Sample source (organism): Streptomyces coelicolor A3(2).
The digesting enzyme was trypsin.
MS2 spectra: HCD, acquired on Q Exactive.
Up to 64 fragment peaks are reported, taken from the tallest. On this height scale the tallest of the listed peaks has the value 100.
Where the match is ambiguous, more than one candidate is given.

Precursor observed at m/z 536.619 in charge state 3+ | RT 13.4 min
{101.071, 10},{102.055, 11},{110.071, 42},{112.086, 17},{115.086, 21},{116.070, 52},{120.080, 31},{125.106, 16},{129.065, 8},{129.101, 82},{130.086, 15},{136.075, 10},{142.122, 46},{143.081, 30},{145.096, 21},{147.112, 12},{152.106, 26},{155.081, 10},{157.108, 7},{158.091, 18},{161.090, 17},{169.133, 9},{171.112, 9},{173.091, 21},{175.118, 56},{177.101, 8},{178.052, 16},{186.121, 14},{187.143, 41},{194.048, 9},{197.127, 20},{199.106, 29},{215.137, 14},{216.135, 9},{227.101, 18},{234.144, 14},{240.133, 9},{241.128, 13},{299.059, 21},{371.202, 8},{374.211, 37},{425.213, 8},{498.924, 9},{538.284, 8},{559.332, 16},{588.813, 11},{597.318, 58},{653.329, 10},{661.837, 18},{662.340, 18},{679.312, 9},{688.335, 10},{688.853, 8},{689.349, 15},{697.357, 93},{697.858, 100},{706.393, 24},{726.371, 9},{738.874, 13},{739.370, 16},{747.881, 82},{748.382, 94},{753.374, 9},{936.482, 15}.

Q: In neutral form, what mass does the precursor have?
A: With 1.00728 as the proton mass, (m/z − 1.00728) × 3 = 1606.835 Da.

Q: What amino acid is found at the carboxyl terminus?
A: R, that is, arginine.

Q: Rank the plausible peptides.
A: LTAETRTEFGKGAAR (almost certain)

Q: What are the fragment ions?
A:
ion	m/z
y13(2+) M+1	697.858
y14(2+) M+1	748.382
y13(2+)	697.357
y14(2+)	747.881
y11(2+)	597.318
y1	175.118
a2	187.143
y4	374.211
Imm-F	120.080
y7	706.393
b2-H2O	197.127
y12(2+) M+1	662.340
y1-NH3	158.091
y12(2+)	661.837
Imm-R-NH3	112.086
y14-NH3(2+)	739.370
y6	559.332
y9	936.482
b2	215.137
y14-H2O(2+)	738.874
Imm-E	102.055
y12-NH3(2+)	653.329
y14(3+)	498.924
y10-NH3(2+)	538.284
y1-H2O	157.108